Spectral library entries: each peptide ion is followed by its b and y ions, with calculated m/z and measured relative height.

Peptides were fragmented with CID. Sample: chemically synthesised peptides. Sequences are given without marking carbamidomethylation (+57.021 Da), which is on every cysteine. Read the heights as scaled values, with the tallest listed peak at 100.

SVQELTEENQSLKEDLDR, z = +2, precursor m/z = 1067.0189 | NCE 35
[315.166,2] b3
[403.230,44] y3
[444.209,15] b4
[518.257,41] y4
[557.293,10] b5
[609.310,2] y10(2+)
[647.299,57] y5
[658.341,7] b6
[673.831,5] y11(2+)
[738.352,7] y12(2+)
[775.394,76] y6
[787.383,8] b7
[788.876,27] y13(2+)
[808.394,3] b14(2+)
[845.418,47] y14(2+)
[865.908,2] b15(2+)
[888.479,33] y7
[909.939,36] y15(2+)
[916.426,12] b8
[973.969,46] y16(2+)
[975.511,81] y8
[979.963,2] b17(2+)
[1023.503,14] y17(2+)
[1030.469,7] b9
[1103.569,23] y9
[1158.527,15] b10
[1217.612,100] y10
[1245.559,7] b11
[1346.655,84] y11
[1358.643,7] b12
[1475.697,63] y12
[1486.738,3] b13
[1576.745,80] y13
[1615.781,22] b14
[1689.829,18] y14
[1730.808,42] b15
[1818.872,8] y15
[1843.892,4] b16
[1958.919,38] b17

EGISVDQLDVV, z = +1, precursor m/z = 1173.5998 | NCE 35
[573.324,5] y5
[601.283,1] b6
[688.351,5] y6
[729.341,5] b7
[787.420,3] y7
[842.425,15] b8
[874.452,4] y8
[957.452,37] b9
[987.536,1] y9
[1056.521,100] b10

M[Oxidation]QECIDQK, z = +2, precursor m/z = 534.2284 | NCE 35
[275.171,40] y2
[276.101,32] b2
[390.198,51] y3
[405.144,25] b3
[460.711,5] y7(2+)
[503.282,82] y4
[565.174,9] b4
[663.313,54] y5
[678.259,21] b5
[792.356,68] y6
[793.286,100] b6
[920.414,11] y7
[921.344,14] b7

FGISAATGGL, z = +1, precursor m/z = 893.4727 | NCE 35
[318.181,3] b3
[347.193,13] y4
[405.213,3] b4
[418.230,28] y5
[476.250,20] b5
[489.267,25] y6
[547.287,59] b6
[576.299,44] y7
[648.335,64] b7
[689.383,20] y8
[705.357,64] b8
[746.404,8] y9
[762.378,100] b9

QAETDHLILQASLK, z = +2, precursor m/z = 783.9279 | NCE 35
[260.197,9] y2
[329.146,7] b3
[347.229,13] y3
[386.750,10] y7(2+)
[398.185,1] b7(2+)
[418.266,25] y4
[430.193,6] b4
[443.292,9] y8(2+)
[454.727,9] b8(2+)
[511.269,4] b9(2+)
[511.821,26] y9(2+)
[545.220,9] b5
[546.325,24] y5
[569.335,15] y10(2+)
[575.299,9] b10(2+)
[610.817,18] b11(2+)
[619.859,16] y11(2+)
[654.333,13] b12(2+)
[659.409,82] y6
[682.279,18] b6
[684.380,44] y12(2+)
[710.875,19] b13(2+)
[719.899,47] y13(2+)
[772.493,50] y7
[795.363,18] b7
[885.577,37] y8
[908.447,28] b8
[1021.531,24] b9
[1022.636,100] y9
[1137.663,22] y10
[1149.590,10] b10
[1220.627,9] b11
[1238.710,28] y11
[1307.659,4] b12
[1367.753,10] y12
[1420.743,15] b13
[1438.790,4] y13

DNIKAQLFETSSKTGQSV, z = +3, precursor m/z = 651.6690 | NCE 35
[205.118,9] y2
[230.077,9] b2
[333.177,3] y3
[343.161,6] b3
[390.198,6] y4
[392.222,6] b7(2+)
[447.730,9] y9(2+)
[465.756,23] b8(2+)
[471.256,3] b4
[491.246,29] y5
[512.251,6] y10(2+)
[530.277,17] b9(2+)
[542.293,17] b5
[580.801,54] b10(2+)
[585.786,11] y11(2+)
[619.341,37] y6
[624.317,40] b11(2+)
[642.328,100] y12(2+)
[667.833,6] b12(2+)
[670.352,9] b6
[706.373,43] y7
[731.880,60] b13(2+)
[782.404,23] b14(2+)
[783.436,23] b7
[793.405,26] y8
[805.923,6] y15(2+)
[810.915,11] b15(2+)
[862.465,6] y16(2+)
[874.944,100] b16(2+)
[894.453,20] y9
[918.460,37] b17(2+)
[919.486,6] y17(2+)
[930.504,14] b8
[1023.495,9] y10
[1059.547,9] b9

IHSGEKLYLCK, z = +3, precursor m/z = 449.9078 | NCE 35
[251.150,24] b2
[307.143,2] y2
[326.674,2] b6(2+)
[338.182,2] b3
[348.691,6] y5(2+)
[383.216,10] b7(2+)
[395.204,7] b4
[412.739,29] y6(2+)
[420.228,8] y3
[505.771,6] y8(2+)
[524.246,20] b5
[549.287,100] y9(2+)
[583.291,14] y4
[601.305,3] b10(2+)
[617.816,16] y10(2+)
[652.341,7] b6
[696.375,5] y5

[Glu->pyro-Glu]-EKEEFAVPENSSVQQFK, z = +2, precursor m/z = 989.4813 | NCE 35
[369.177,3] b3
[498.219,3] b4
[645.288,2] b5
[716.325,4] b6
[736.399,1] y6
[815.393,34] b7
[823.431,2] y7
[869.918,1] y15(2+)
[937.474,3] y8
[1066.516,1] y9
[1163.569,100] y10
[1262.638,9] y11
[1333.675,4] y12
[1480.743,2] y13

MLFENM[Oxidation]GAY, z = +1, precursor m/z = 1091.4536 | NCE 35
[392.200,4] b3
[457.175,6] y4
[521.243,3] b4
[571.218,29] y5
[635.286,10] b5
[700.261,13] y6
[782.321,35] b6
[839.343,10] b7
[847.329,62] y7
[910.380,100] b8
[960.413,4] y8

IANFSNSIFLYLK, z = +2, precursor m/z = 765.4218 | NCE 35
[260.197,9] y2
[299.171,9] b3
[423.260,28] y3
[446.240,11] b4
[533.272,5] b5
[536.344,20] y4
[616.340,3] y10(2+)
[647.315,5] b6
[673.361,42] y11(2+)
[683.413,39] y5
[708.880,10] y12(2+)
[734.347,5] b7
[796.497,15] y6
[847.431,5] b8
[883.529,21] y7
[994.499,9] b9
[997.572,39] y8
[1084.604,100] y9
[1107.583,15] b10
[1231.672,27] y10
[1270.647,14] b11
[1345.715,18] y11
[1383.731,7] b12
[1416.752,4] y12

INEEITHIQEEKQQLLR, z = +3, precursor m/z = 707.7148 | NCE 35
[228.134,4] b2
[288.203,1] y2
[329.206,1] y5(2+)
[357.177,2] b3
[393.253,2] y6(2+)
[401.287,1] y3
[457.775,4] y7(2+)
[486.219,4] b4
[522.296,2] y8(2+)
[529.346,5] y4
[586.325,4] y9(2+)
[599.304,3] b5
[642.867,12] y10(2+)
[657.404,11] y5
[711.397,1] y11(2+)
[761.920,46] y12(2+)
[785.499,2] y6
[796.899,2] b13(2+)
[818.462,36] y13(2+)
[837.410,4] b7
[882.984,43] y14(2+)
[914.542,3] y7
[917.471,1] b15(2+)
[947.505,100] y15(2+)
[950.494,3] b8
[974.013,3] b16(2+)
[1004.527,45] y16(2+)
[1043.584,3] y8
[1078.553,2] b9
[1171.643,2] y9
[1207.595,3] b10
[1284.727,1] y10
[1336.638,3] b11

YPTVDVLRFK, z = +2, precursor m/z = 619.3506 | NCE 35
[261.123,7] b2
[294.181,5] y2
[362.171,6] b3
[389.235,4] y6(2+)
[438.769,3] y7(2+)
[450.282,10] y3
[461.239,4] b4
[472.764,4] b8(2+)
[489.293,26] y8(2+)
[537.819,100] y9(2+)
[546.298,12] b9(2+)
[563.366,16] y4
[576.266,21] b5
[662.435,29] y5
[675.335,2] b6
[777.462,56] y6
[788.419,2] b7
[876.530,22] y7
[944.520,9] b8
[977.578,36] y8
[1074.631,3] y9
[1091.588,6] b9